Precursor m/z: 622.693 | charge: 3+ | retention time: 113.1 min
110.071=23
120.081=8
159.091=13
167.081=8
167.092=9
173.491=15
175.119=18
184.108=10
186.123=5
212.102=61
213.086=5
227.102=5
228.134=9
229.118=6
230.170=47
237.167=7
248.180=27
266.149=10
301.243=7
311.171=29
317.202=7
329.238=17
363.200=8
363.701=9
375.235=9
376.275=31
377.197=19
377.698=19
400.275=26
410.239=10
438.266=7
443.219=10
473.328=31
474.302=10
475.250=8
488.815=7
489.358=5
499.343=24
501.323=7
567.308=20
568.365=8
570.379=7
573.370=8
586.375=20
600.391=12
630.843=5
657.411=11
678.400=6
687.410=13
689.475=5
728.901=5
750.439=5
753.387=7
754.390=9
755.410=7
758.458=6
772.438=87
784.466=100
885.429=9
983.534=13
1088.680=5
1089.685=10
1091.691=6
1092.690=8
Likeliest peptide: (tmt)-VAVSADPNVPNVVVTR (confident, 99%)
Modifications: a TMT 6/10/11-plex tag on the N-terminus
Elemental formula: C79[13C]4H141N22[15N]O25
Explained intensity: 47%
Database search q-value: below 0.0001
Peak assignments:
110.071=23 [unassigned]
120.081=8 [unassigned]
159.091=13 [unassigned]
167.081=8 [unassigned]
167.092=9 [unassigned]
173.491=15 [unassigned]
175.119=18 [y1]
184.108=10 [unassigned]
186.123=5 [unassigned]
212.102=61 [unassigned]
213.086=5 [unassigned]
227.102=5 [unassigned]
228.134=9 [unassigned]
229.118=6 [unassigned]
230.170=47 [whole tag]
237.167=7 [unassigned]
248.180=27 [unassigned]
266.149=10 [unassigned]
301.243=7 [a1]
311.171=29 [internal-PNV]
317.202=7 [unassigned]
329.238=17 [b1]
363.200=8 [unassigned]
363.701=9 [unassigned]
375.235=9 [y3]
376.275=31 [unassigned]
377.197=19 [unassigned]
377.698=19 [unassigned]
400.275=26 [b2]
410.239=10 [internal-VPNV]
438.266=7 [unassigned]
443.219=10 [unassigned]
473.328=31 [unassigned]
474.302=10 [y4]
475.250=8 [unassigned]
488.815=7 [unassigned]
489.358=5 [unassigned]
499.343=24 [b3]
501.323=7 [unassigned]
567.308=20 [unassigned]
568.365=8 [b4-H2O]
570.379=7 [unassigned]
573.370=8 [y5]
586.375=20 [b4]
600.391=12 [unassigned]
630.843=5 [unassigned]
657.411=11 [b5]
678.400=6 [unassigned]
687.410=13 [y6]
689.475=5 [unassigned]
728.901=5 [unassigned]
750.439=5 [unassigned]
753.387=7 [unassigned]
754.390=9 [unassigned]
755.410=7 [unassigned]
758.458=6 [unassigned]
772.438=87 [b6]
784.466=100 [y7]
885.429=9 [unassigned]
983.534=13 [b8]
1088.680=5 [unassigned]
1089.685=10 [unassigned]
1091.691=6 [unassigned]
1092.690=8 [unassigned]

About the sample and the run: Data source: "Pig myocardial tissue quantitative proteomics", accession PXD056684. This one is from Sus scrofa domesticus. Myocardial proteins were digested with trypsin on 30K filters and labelled with TMT10plex. Peptides were separated on a 50 cm C18 nano-column with a 300 min gradient and analysed on an Orbitrap Fusion by DDA with HCD fragmentation. Digestion enzyme: trypsin. Fragmentation was carried out by HCD, with Orbitrap Fusion as the instrument.